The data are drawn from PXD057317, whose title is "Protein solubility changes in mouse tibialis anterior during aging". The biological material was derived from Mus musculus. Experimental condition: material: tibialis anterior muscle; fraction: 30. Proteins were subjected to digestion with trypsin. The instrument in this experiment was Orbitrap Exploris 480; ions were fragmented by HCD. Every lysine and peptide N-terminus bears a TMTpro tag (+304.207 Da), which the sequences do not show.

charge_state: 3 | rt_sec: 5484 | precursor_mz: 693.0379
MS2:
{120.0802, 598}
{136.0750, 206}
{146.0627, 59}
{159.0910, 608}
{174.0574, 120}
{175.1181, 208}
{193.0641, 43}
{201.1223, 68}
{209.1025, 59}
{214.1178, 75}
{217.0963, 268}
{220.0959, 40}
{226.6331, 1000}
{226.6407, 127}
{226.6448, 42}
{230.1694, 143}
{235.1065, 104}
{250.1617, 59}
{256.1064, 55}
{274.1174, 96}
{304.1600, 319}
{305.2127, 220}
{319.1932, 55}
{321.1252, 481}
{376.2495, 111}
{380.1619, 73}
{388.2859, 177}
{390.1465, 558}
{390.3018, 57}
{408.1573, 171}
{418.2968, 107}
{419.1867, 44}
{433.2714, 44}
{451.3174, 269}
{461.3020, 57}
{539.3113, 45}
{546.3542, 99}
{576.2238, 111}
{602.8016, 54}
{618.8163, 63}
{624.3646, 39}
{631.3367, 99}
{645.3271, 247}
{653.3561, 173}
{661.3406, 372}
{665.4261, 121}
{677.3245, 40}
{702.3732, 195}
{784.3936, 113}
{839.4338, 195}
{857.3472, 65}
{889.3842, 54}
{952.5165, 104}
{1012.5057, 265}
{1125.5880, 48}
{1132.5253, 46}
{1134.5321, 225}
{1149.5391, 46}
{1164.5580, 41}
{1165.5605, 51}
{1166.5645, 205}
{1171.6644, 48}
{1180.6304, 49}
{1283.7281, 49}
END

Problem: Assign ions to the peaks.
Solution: 175.1181 y1 +R, 304.1600 y2 +E, 419.1867 y3 +D, 631.3367 y5 +VI, 702.3732 y6 +A, 839.4338 y7 +H, 952.5165 y8 +I, 1180.6304 y10 +DI, 376.2495 b1 +A, 539.3113 b2 +Y, 653.3561 b3 +N, 784.3936 b4 +M, 1012.5057 b6 +LD, 1125.5880 b7 +I, 136.0750 imm. Y, 305.2127 intact tag

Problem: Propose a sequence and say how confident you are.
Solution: AYNMLDIIHAVIDER
Certainty: 99%

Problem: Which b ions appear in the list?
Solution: b1, b2, b3, b4, b6 and b7.